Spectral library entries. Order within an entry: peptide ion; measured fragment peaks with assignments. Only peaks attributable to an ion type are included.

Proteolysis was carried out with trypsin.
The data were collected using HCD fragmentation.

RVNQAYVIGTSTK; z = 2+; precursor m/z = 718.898
129.103, 623 = y1-H2O+
130.087, 374 = y1-NH3+
136.076, 181 = Y immonium
147.114, 753 = y1+
230.151, 175 = y2-H2O+
248.161, 565 = y2+
335.193, 431 = y3+
366.694, 156 = b6++
416.232, 155 = b7++
493.264, 485 = y5+
569.320, 165 = b5+
606.348, 274 = y6+
709.897, 308 = prec-H2O++
710.391, 406 = prec-NH3++
732.381, 504 = b6+
803.454, 278 = a7+
831.450, 999 = b7+
916.540, 409 = a8+
944.532, 542 = b8+
1001.555, 316 = b9+
1074.614, 219 = a10+
1102.610, 252 = b10+
1161.641, 167 = a11+
1189.643, 230 = b11+
1262.690, 193 = y12-H2O+
Confidence in the match: confident, 99%

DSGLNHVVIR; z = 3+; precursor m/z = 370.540
110.072, 690 = H immonium
143.119, 477 = int GL-CO
158.093, 121 = y1-NH3+
171.114, 192 = int GL
175.072, 999 = a2+
175.120, 659 = y1+
185.056, 155 = b2-H2O+
203.067, 198 = b2+
228.135, 123 = int LN
252.110, 211 = int NH
271.177, 124 = y2-NH3+
288.205, 213 = y2+
312.204, 406 = y5++
360.712, 234 = y6-NH3++
387.273, 799 = y3+
417.254, 121 = y7-NH3++
425.768, 150 = y7++
445.766, 164 = y8-NH3++
446.268, 170 = y8-NH3++ iso1
454.280, 346 = y8++
486.342, 890 = y4+
623.401, 455 = y5+
737.443, 354 = y6+
Confidence in the match: confident, 99%